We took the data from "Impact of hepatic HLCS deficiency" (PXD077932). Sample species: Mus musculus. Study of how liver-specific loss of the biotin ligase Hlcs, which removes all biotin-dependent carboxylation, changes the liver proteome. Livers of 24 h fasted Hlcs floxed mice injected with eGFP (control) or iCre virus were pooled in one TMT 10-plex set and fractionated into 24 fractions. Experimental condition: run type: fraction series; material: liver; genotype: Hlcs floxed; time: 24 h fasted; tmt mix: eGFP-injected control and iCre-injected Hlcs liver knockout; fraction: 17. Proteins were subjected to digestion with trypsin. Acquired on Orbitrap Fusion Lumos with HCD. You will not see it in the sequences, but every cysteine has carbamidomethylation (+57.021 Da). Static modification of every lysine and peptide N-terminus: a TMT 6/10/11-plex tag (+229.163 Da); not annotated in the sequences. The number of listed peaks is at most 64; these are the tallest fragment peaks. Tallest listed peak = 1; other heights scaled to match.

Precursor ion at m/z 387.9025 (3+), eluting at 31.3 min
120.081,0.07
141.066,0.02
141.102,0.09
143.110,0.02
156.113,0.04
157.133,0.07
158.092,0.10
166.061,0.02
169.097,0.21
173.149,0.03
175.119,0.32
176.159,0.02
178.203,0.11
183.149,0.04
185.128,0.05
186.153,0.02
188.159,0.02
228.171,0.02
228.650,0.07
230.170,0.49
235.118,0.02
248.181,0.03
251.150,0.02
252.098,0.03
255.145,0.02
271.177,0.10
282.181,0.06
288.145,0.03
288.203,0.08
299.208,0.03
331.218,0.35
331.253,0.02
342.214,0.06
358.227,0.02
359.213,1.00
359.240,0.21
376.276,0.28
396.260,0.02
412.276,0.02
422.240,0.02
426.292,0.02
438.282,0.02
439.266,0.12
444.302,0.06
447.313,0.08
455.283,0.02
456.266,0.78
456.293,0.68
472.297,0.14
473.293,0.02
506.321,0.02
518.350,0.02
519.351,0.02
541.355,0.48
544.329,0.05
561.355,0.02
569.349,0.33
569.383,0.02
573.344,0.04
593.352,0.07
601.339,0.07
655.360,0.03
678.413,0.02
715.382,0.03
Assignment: EPIHPALR (0.99)
Modified residues: only the fixed ones
Monoisotopic mass: 1160.6869 Da
Error: -1.0 ppm
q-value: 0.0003
Source protein: Single Ig IL-1-related receptor (Sigirr, Q9JLZ8)
Residues: 266-273
Order not shown by the fragments: none
Matched peaks: {"b1+": 359.213, "b2+": 456.266, "y4+": 456.293, "tag ion": 230.170, "a3+": 541.355, "a1+": 331.218, "b3+": 569.349, "y1+": 175.119, "y3+": 359.240, "PA internal": 169.097, "y4-NH3+": 439.266, "y2-NH3+": 271.177, "y1-NH3+": 158.092, "PA-CO internal": 141.102, "y2+": 288.203, "AL-CO internal": 157.133, "y5+": 593.352, "y4++": 228.650, "PAL internal": 282.181, "y3-NH3+": 342.214, "AL internal": 185.128, "HP internal": 235.118, "y4-H2O+": 438.282, "IH internal": 251.150}